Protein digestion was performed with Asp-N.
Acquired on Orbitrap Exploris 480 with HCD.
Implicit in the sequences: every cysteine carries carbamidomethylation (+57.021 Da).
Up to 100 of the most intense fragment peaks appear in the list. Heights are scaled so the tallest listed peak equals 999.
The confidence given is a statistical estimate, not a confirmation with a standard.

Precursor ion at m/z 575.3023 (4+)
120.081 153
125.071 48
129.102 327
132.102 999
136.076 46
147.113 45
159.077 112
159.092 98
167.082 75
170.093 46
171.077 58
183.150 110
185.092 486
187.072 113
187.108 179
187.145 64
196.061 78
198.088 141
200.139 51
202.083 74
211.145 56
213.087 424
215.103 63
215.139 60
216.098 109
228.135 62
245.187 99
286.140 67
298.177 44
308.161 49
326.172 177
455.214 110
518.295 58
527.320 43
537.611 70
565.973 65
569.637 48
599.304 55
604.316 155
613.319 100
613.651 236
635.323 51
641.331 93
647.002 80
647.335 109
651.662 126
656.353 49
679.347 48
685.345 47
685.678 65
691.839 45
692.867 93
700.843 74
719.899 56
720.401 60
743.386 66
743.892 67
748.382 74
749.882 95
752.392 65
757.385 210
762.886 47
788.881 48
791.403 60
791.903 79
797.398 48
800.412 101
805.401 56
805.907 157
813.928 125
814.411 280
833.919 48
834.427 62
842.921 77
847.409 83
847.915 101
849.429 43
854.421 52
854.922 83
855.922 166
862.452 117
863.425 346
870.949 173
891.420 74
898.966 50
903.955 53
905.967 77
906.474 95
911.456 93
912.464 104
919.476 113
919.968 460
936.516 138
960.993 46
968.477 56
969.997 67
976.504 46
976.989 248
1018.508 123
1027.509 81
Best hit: DPIENEEDRKKAVSNINTLL
Chance of being right: 90%
Explained intensity: 40%
Cleavages seen: 9 of 19
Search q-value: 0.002
Neutral mass: 2297.180 Da
Residues the ladder does not order: D1-P2, N5-V13, S14-N15
Fragment matches: 132.102 [y1+], 185.092 [a2+], 213.087 [b2+], 245.187 [y2+], 298.177 [a3+], 308.161 [b3-H2O+], 326.172 [b3+], 455.214 [b4+], 613.651 [b16+++], 651.662 [b17+++], 685.345 [b18+++], 685.678 [b18+++ isotope], 762.886 [b13++], 797.398 [b14-H2O++], 854.421 [b15-H2O++], 854.922 [b15-H2O++ isotope], 863.425 [b15++], 911.456 [b16-NH3++], 919.968 [b16++], 968.477 [b17-NH3++], 976.989 [b17++], 1018.508 [b18-H2O++], 1027.509 [b18++]